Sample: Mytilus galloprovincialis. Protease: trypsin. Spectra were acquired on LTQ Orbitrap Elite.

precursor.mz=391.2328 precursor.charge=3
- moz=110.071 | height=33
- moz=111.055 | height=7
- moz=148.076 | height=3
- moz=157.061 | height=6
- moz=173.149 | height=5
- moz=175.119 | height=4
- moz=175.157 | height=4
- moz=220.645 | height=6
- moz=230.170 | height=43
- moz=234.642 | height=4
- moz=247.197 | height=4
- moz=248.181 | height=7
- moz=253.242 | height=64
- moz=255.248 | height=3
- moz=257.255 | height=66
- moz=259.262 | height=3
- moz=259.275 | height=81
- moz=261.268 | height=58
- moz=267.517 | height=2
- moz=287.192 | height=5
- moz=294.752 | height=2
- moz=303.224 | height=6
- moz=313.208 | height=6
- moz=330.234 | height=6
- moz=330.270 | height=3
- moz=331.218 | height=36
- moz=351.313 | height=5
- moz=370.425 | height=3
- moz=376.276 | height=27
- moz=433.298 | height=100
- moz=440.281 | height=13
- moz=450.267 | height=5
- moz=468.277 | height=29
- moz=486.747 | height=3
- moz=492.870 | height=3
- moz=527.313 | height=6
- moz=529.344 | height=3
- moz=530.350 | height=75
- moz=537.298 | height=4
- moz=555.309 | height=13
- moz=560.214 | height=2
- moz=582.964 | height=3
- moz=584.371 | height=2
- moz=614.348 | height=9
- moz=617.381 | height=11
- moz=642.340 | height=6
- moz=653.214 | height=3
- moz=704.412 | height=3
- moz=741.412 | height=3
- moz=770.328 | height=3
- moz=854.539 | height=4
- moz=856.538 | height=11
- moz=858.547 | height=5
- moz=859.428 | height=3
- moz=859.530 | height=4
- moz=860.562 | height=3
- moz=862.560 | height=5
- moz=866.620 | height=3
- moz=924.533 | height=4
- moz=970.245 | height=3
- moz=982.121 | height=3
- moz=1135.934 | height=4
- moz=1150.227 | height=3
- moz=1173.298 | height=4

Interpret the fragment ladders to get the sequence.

Precursor (3+) at m/z 391.2328: neutral mass 1170.677 Da.

Starting from water plus a proton (19.018), the y series reads from the C-terminus:
y1 376.276: +357.258 = K(+229.16)
y2 433.298: +57.022 = G
y3 530.350: +97.052 = P
y4 617.381: +87.031 = S
y5 704.412: +87.031 = S
Gap between the last y ion and the whole peptide (MH+): 467.27 = possibly H + T, after taking off the terminal +229.16

b series, read from the N-terminus, starting from a proton (1.007):
b1 331.218: +330.211 = T with the terminal +229.16
b2 468.277: +137.059 = H
b3 555.309: +87.032 = S
b4 642.340: +87.031 = S
Subtracting water and the last b ion from MH+: 511.33 = a stretch that the mass alone does not identify

The matched peptide reads [+229.1629]-THSSPGK[+229.1629] and has a calculated mass of 1170.676 Da.

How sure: confident
Ion assignments: y2 = 433.298 | y3 = 530.350 | whole tag = 230.170 | b1 = 331.218 | immonium H = 110.071 | b2 = 468.277 | y1 = 376.276 | b3 = 555.309 | a2 = 440.281 | y4 = 617.381 | a4 = 614.348 | a1 = 303.224 | a3 = 527.313 | b4 = 642.340 | b2-H2O = 450.267 | b3-H2O = 537.298 | b2(2+) = 234.642 | y5 = 704.412